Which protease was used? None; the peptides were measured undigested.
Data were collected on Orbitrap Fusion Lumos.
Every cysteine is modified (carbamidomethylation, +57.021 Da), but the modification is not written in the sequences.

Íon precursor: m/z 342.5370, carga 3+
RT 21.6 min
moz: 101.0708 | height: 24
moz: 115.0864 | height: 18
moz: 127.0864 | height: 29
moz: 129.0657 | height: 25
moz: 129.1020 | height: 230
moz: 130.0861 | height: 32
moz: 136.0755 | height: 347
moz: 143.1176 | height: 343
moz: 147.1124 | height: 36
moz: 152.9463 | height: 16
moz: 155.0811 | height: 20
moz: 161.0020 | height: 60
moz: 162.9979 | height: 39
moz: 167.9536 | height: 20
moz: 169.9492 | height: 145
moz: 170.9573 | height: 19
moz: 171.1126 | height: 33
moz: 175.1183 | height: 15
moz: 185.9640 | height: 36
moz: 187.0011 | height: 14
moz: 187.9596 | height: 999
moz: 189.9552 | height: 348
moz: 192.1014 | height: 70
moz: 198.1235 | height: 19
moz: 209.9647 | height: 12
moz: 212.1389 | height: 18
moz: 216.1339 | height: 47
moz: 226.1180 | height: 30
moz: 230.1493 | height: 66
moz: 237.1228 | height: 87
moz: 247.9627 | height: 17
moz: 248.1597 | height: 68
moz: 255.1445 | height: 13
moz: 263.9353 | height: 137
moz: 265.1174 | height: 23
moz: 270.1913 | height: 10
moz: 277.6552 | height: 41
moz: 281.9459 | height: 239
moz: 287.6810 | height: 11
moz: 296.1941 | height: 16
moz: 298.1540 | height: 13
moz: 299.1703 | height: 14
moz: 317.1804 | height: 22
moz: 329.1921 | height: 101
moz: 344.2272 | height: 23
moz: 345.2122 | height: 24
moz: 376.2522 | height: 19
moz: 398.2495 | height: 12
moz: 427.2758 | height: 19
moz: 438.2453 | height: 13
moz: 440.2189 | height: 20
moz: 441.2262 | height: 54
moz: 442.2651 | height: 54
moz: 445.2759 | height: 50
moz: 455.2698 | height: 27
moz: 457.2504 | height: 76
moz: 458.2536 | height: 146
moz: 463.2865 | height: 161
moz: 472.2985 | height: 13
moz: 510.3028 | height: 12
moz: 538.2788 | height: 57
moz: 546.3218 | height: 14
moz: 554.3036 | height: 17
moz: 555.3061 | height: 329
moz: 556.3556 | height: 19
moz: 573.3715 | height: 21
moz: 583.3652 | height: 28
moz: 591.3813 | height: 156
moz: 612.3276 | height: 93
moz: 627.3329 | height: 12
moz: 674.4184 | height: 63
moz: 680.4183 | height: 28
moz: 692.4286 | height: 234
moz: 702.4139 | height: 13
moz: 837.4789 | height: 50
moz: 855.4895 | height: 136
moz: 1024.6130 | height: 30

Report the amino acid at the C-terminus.
K (lysine).

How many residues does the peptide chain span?
It has 9 residues.

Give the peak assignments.
147.1124	y1
248.1597	y2
376.2522	y3
463.2865	y4
591.3813	y5
296.1941	y5^2+
692.4286	y6
855.4895	y7
171.1126	b2
129.1020	y1-H2O
130.0861	y1-NH3
230.1493	y2-H2O
445.2759	y4-H2O
573.3715	y5-H2O
287.6810	y5-NH3^2+
674.4184	y6-H2O
837.4789	y7-H2O
143.1176	a2
299.1703	internal TKS-H2O
317.1804	internal TKS
344.2272	internal KSK
136.0755	Imm-Y

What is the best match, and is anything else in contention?
GLYTKSKTK (confidence 0.99)

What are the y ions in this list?
y1, y2, y3, y4, y5, y6 and y7.